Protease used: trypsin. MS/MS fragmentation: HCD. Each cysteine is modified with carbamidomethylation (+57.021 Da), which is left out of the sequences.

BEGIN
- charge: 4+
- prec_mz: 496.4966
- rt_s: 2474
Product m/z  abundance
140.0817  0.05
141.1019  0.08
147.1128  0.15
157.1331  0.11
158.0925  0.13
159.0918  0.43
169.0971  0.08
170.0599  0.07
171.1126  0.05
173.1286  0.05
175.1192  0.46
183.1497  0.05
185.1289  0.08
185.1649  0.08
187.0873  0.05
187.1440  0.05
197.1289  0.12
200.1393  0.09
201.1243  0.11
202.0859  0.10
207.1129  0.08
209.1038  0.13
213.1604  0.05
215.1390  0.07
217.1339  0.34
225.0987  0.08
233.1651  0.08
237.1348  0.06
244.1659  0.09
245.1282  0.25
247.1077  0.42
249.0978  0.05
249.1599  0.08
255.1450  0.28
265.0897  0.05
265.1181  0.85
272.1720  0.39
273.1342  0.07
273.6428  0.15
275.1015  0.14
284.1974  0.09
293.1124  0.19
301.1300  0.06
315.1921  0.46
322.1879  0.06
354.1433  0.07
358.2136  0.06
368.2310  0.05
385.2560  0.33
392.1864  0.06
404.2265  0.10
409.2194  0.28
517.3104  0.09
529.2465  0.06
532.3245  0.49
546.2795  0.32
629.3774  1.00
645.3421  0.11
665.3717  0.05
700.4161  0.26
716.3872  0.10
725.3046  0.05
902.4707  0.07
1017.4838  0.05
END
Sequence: KSEHAHYLDWAVHSFR
Reliability: 0.99
Monoisotopic mass: 1981.9547 Da | Cleavages seen: 8 of 15 | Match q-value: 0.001 | Observed mass: 1981.957 Da | Residues whose order the peaks leave open: K1-L8
Matched peaks: 175.12 y1, 322.19 y2, 409.22 y3, 546.28 y4, 273.64 y4^2, 645.34 y5, 716.39 y6, 902.47 y7, 1017.48 y8, 158.09 y1-NH3, 354.14 int(SEH), 159.09 immonium W
Likely interfering peptide: EYAPFLPR/2 at m/z 496.76, with 272.17 y2, 293.11 b2, 385.26 y3, 532.32 y4, 629.38 y5, 700.42 y6